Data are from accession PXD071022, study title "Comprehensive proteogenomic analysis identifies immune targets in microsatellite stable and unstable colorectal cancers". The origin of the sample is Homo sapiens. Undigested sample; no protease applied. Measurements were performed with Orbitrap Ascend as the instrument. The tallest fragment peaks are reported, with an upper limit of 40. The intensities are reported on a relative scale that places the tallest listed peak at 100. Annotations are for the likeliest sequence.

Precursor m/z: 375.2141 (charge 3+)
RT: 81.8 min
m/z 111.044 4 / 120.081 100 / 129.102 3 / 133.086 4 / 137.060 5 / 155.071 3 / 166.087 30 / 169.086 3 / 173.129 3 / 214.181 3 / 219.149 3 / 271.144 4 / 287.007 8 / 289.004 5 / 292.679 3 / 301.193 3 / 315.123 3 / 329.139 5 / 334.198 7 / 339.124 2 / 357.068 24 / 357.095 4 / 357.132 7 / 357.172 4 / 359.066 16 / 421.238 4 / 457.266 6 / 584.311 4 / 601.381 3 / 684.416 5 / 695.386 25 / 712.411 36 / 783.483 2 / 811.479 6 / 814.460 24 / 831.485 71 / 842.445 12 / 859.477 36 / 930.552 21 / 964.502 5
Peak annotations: y1 +F at 166.087 | b5^2 at 292.679 | b6 +Q at 712.411 | b7 +F at 859.477 | b6-NH3 at 695.386 | b7-NH3 at 842.445 | b7-H2O^2 at 421.238 | a6 at 684.416 | a7 at 831.485 | Imm-F at 120.081
Call: KERIGQFVF
Conf.: almost certain
Precursor error: +1.7 ppm | Matched intensity: 62% | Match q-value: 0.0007 | From protein: L-aminoadipate-semialdehyde dehydrogenase-phosphopantetheinyl transferase (AASDHPPT, Q9NRN7) | Protein positions: 45-53 | Measured neutral mass: 1122.620 Da